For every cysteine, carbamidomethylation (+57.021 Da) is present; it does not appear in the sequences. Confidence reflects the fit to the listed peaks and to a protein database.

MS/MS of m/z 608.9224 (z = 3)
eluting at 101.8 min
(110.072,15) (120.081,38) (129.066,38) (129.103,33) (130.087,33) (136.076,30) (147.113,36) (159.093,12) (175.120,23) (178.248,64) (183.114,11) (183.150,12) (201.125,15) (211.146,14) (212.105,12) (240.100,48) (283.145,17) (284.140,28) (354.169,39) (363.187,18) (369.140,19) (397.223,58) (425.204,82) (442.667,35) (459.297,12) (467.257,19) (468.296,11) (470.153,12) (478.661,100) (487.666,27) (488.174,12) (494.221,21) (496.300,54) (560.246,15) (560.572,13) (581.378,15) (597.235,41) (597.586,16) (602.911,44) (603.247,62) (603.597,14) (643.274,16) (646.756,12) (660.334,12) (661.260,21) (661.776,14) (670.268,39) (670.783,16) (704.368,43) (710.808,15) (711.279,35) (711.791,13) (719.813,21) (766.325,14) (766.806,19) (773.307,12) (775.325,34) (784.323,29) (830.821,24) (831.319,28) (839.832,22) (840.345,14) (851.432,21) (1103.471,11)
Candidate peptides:
1) EQEVFMGDFPLMTDK with a calcium ion in place of two protons (+37.947 Da); the site is not settled, probability 0.90
Neutral mass: 1823.745 Da
Labelled peaks:
- 603.247: precursor-NH3+++
- 240.100: b2-H2O+
- 602.911: precursor-H2O+++
- 704.368: y6+
- 670.268: y11++
- 120.081: immonium F
- 147.113: y1+
- 711.279: y12-NH3++
- 775.325: y13-H2O++
- 130.087: y1-NH3+
- 129.103: y1-H2O+
- 784.323: y13++
- 839.832: y14-NH3++
- 719.813: y12++
- 661.260: y11-H2O++
- 851.432: y7+
- 494.221: y4+
- 369.140: b3-H2O+
- 363.187: y3+
- 710.808: y12-H2O++

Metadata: In terms of species, the sample is from Moorella thermoacetica ATCC 39073. The sample: strain: ATCC 39073. Cleaved with trypsin. The measurements used Orbitrap Fusion Lumos as the mass spectrometer and HCD for fragmentation.